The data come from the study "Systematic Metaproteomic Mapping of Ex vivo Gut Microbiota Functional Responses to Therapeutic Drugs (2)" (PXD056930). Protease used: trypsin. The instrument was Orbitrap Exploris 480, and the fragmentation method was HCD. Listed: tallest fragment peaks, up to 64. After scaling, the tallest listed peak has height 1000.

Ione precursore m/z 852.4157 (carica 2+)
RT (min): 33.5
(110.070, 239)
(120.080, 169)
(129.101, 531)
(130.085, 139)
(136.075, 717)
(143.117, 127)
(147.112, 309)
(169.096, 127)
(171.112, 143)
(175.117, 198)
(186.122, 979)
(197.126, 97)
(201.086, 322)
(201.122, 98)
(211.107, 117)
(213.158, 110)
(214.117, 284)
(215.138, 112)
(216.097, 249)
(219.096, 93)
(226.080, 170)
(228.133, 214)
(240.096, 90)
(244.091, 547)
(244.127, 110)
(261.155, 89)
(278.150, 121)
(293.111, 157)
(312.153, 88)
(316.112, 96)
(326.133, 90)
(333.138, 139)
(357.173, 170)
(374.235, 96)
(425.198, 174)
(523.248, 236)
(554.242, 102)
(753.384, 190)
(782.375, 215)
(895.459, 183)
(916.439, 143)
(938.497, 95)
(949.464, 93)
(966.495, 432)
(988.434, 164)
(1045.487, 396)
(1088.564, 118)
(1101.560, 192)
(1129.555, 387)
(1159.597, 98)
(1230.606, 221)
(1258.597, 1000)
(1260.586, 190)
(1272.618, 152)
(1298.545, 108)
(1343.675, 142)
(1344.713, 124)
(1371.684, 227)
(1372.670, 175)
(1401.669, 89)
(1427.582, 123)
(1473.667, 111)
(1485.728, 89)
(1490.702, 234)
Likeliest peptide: NVPARDEIAYEINEA - almost certain
Mods: none; Elemental formula: C73H114N20O27; Calculated mass: 1702.8162 Da; Mass error: +0.4 ppm; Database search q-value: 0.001
Fragment matches: 219.096 y2 +EA, 333.138 y3 +N, 1490.702 y13, 214.117 b2 +NV, 782.375 b7, 895.459 b8 +I, 966.495 b9 +A, 1129.555 b10 +Y, 1258.597 b11 +E, 1371.684 b12 +I, 1485.728 b13 +N, 201.086 y2-H2O, 316.112 y3-NH3, 1473.667 y13-NH3, 949.464 b9-NH3, 186.122 a2, 938.497 a9, 1101.560 a10, 1230.606 a11, 169.096 PA internal, 197.126 VP internal, 216.097 NE-CO internal, 226.080 NE-H2O internal, 228.133 IN internal, 244.091 NE internal, 293.111 YE internal, 357.173 EIN internal, 136.075 immonium Y